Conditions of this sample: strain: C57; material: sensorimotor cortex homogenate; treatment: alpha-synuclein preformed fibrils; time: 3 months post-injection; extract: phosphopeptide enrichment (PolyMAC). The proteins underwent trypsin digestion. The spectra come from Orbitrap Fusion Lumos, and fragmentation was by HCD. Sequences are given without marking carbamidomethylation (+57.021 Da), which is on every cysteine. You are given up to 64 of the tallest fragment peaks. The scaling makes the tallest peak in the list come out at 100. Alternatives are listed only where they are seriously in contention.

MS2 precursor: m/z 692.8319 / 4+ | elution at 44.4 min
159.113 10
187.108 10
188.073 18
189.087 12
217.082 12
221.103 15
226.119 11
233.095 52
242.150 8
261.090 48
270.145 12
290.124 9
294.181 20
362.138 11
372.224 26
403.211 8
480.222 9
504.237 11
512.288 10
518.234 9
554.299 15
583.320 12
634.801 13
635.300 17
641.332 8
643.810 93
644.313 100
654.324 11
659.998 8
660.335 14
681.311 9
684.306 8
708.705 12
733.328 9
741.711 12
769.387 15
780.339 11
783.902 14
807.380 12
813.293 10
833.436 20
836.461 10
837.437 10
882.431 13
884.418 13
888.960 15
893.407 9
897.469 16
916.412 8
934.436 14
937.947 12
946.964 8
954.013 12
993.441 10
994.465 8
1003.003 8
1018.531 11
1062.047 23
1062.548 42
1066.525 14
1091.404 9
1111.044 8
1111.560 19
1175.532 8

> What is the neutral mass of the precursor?
Neutral mass = 4 × (m/z − 1.00728) = 2767.298 Da.

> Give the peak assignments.
372.224 = y3+ | 934.436 = y9+ | 882.431 = y16++ | 1003.003 = y18++ | 1111.044 = y20++ | 261.090 = b2+ | 362.138 = b3+ | 512.288 = y5-H3PO4+ | 583.320 = y6-H3PO4+ | 836.461 = y9-H3PO4+ | 783.902 = y15-H3PO4++ | 833.436 = y16-H3PO4++ | 897.469 = y17-H3PO4++ | 954.013 = y18-H3PO4++ | 1018.531 = y19-H3PO4++ | 1062.047 = y20-H3PO4++ | 233.095 = a2+ | 242.150 = int(VAA) | 1062.548 = y20-H3PO4++ M+1

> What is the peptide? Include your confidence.
METSVSEIQVETKDEKGPVAAS(ph)PQK
P(correct): 99%

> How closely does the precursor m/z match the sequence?
The mass error is -0.1 ppm, as the calculated m/z is 692.8320.

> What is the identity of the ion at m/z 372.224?
The peak at m/z 372.224 is the ion y3+, which here means the last 3 residues (PQK), charge 1+.

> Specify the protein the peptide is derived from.
A-kinase anchor protein 5 (Akap5, D3YVF0), residues 1 to 25.